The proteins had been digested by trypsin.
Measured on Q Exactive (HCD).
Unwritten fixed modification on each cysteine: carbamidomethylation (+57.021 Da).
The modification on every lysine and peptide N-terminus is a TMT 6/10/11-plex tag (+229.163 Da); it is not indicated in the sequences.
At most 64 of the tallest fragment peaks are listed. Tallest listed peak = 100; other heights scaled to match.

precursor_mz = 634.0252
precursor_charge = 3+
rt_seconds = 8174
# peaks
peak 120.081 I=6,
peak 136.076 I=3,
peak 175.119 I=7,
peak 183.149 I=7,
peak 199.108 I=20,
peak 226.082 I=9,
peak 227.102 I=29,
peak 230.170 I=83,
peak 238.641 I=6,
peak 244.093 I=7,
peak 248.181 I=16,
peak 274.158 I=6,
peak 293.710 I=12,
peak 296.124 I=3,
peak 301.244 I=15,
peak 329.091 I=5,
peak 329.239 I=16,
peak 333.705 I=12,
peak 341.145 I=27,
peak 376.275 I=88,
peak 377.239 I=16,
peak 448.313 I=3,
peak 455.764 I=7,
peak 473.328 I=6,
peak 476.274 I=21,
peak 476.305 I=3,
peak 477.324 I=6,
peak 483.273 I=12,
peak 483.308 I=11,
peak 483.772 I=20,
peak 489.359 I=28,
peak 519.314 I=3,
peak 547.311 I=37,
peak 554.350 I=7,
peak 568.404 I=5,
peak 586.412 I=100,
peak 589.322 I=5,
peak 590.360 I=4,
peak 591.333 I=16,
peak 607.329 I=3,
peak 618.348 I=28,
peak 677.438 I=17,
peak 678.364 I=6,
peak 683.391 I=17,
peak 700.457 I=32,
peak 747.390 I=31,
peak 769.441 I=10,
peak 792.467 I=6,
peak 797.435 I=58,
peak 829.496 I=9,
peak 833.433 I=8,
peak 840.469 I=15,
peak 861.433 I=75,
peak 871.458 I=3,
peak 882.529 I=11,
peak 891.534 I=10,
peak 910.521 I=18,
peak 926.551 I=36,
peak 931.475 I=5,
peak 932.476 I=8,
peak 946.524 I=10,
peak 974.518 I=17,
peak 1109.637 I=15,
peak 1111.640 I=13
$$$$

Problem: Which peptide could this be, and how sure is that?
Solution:
- VM(ox)AAENIPENPLK [99%]

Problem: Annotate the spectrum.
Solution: [(199.108, "internal PE-CO"), (226.082, "internal EN-H2O"), (227.102, "internal PE"), (230.170, "tag ion"), (244.093, "internal EN"), (293.710, "y(3)++"), (301.244, "a(1)"), (329.239, "b(1)"), (341.145, "internal PEN"), (376.275, "y(1)"), (476.274, "b(2)"), (489.359, "y(2)"), (519.314, "a(3)"), (547.311, "b(3)"), (554.350, "b(4)-CH4SO"), (568.404, "y(3)-H2O"), (586.412, "y(3)"), (618.348, "b(4)"), (683.391, "b(5)-CH4SO"), (700.457, "y(4)"), (747.390, "b(5)"), (797.435, "b(6)-CH4SO"), (829.496, "y(5)"), (833.433, "a(6)"), (861.433, "b(6)"), (910.521, "b(7)-CH4SO"), (926.551, "y(6)"), (946.524, "a(7)"), (974.518, "b(7)")]

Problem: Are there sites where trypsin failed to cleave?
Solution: The peptide contains none.

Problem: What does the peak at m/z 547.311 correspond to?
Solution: m/z: 547.311 | Ion: b(3) | Description: the first 3 residues (VMA), charge 1+

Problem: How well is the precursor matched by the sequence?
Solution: The computed m/z is 634.0253; the error is therefore -0.2 ppm.

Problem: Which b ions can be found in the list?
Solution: b1, b2, b3, b4, b5, b6 and b7.